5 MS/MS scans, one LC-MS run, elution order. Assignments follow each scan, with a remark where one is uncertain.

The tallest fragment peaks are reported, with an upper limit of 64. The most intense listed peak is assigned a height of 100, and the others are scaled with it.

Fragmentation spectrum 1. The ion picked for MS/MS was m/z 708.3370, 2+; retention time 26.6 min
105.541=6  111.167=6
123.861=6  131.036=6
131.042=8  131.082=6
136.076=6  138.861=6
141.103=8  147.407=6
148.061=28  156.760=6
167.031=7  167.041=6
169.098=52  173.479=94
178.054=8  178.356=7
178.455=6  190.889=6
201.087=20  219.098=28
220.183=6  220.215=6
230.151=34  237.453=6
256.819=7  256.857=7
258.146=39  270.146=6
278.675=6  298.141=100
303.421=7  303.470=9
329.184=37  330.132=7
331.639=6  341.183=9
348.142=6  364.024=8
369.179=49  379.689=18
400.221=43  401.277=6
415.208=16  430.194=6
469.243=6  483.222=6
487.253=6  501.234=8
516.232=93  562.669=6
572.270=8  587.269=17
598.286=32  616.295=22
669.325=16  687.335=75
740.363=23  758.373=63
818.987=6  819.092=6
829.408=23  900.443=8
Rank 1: [Carbamidomethyl]-TVAASEAAAAPAEAE - 0.65
Peak identities: y1 148.06 | y2 219.10 | y3 348.14 | y5 516.23 | y6 587.27 | b2 258.15 | b3 329.18 | b4 400.22 | b5 487.25 | b6 616.30 | b7 687.34 | b8 758.37 | b9 829.41 | b10 900.44 | y2-H2O 201.09 | y3-H2O 330.13 | b5-H2O 469.24 | b6-H2O 598.29 | b7-H2O 669.33 | b8-H2O 740.36 | a1 131.08 | a2 230.15 | internal AP-CO 141.10 | internal AP 169.10 | internal PAE 298.14 | internal APAE 369.18

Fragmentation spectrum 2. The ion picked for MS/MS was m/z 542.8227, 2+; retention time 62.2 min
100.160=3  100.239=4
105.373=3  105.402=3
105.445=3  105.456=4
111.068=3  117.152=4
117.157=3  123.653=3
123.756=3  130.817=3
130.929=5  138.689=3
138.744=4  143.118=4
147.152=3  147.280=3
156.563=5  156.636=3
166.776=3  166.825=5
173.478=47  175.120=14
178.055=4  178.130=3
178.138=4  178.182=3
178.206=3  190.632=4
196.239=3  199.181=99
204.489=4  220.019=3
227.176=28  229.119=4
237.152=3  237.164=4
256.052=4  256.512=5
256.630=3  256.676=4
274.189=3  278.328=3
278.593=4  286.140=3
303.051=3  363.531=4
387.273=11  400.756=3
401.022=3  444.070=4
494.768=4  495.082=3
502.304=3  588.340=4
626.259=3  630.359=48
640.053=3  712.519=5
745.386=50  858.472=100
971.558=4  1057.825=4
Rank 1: LILN[Deamidated]GADIVR - 0.99
Theoretical neutral mass: 1083.6288 Da
Intensity explained: 61%
Bond coverage: 8 of 9
Organism: Nitratidesulfovibrio vulgaris
Peak identities: y1 175.12 | y2 274.19 | y3 387.27 | y4 502.30 | y6 630.36 | y7 745.39 | y8 858.47 | y9 971.56 | b2 227.18 | a2 199.18 | internal LN[Deamidated] 229.12 | internal LN[Deamidated]G 286.14

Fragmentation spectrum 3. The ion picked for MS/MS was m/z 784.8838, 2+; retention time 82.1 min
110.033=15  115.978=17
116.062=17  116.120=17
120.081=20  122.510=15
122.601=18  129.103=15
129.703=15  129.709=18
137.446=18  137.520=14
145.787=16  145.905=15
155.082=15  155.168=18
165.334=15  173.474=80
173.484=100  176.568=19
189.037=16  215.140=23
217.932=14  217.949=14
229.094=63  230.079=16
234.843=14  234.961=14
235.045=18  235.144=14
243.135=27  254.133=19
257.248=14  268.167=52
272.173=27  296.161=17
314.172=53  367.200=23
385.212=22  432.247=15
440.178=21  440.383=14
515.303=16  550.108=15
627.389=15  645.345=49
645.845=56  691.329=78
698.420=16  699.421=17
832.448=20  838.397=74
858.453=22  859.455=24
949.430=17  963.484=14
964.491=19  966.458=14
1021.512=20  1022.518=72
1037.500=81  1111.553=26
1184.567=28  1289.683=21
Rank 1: ELAAFAQFGSDLD[Carbamidomethyl]K - 0.70
Peak identities: y3 432.25 | y6 691.33 | y7 838.40 | y8 966.46 | y9 1037.50 | y10 1184.57 | b2 243.14 | b3 314.17 | b4 385.21 | y1-H2O 129.10 | y8-NH3 949.43 | b3-H2O 296.16 | b4-H2O 367.20 | a2 215.14 | immonium F 120.08

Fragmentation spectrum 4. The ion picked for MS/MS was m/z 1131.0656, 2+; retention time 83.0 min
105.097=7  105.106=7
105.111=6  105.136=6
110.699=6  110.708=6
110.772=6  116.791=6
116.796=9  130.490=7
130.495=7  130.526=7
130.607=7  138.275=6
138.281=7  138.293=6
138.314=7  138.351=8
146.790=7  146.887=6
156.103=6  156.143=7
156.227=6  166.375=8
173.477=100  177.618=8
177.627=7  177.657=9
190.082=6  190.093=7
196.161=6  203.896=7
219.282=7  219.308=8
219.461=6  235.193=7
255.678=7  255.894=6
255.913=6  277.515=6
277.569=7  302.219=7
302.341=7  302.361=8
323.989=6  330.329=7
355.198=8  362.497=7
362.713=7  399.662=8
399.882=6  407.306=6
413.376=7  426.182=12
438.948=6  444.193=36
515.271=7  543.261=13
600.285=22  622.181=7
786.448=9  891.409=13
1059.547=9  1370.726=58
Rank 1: [Carbamidomethyl]-MPSAVGYQPTLGTDLGALQER - 0.40
Peak identities: y7 786.45 | y10 1059.55 | y13 1370.73 | b4 444.19 | b5 543.26 | b6 600.29 | b8 891.41 | b4-H2O 426.18 | a5 515.27 | internal PSAV 355.20

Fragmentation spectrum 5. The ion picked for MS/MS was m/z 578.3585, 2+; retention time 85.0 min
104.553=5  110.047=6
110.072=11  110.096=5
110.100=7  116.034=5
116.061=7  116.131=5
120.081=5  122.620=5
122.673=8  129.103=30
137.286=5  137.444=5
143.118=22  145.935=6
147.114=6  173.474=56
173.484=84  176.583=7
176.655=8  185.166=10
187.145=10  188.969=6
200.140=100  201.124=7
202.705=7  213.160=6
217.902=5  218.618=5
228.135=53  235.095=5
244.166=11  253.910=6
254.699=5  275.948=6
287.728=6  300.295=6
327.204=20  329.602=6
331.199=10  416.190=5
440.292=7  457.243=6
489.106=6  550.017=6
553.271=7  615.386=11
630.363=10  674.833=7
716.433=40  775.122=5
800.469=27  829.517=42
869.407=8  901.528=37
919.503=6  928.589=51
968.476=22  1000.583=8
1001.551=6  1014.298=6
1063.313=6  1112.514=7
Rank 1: [Carbamidomethyl]-GIVLTGGGALLK - 0.35
Peak identities: y1 147.11 | y7 615.39 | y8 716.43 | y9 829.52 | y10 928.59 | b2 228.14 | b3 327.20 | b4 440.29 | y1-H2O 129.10 | a2 200.14

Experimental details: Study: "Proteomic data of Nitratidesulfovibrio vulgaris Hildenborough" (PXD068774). Biological source: Nitratidesulfovibrio vulgaris str. Hildenborough. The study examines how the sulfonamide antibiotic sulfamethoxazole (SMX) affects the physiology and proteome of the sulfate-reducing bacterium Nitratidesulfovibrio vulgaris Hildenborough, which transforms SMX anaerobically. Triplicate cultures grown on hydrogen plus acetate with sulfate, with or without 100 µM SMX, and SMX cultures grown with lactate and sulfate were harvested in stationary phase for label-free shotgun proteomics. Sample details: strain: Hildenborough DSM 644; material: whole cell pellet; treatment: no sulfamethoxazole; dose: 0 µM; medium: hydrogen, acetate, sulfate; time: day 31, late stationary phase; extract: tryptic digest of crude extract. Peptides were produced with trypsin as the protease. Precursors were fragmented using HCD; instrument: Orbitrap Fusion.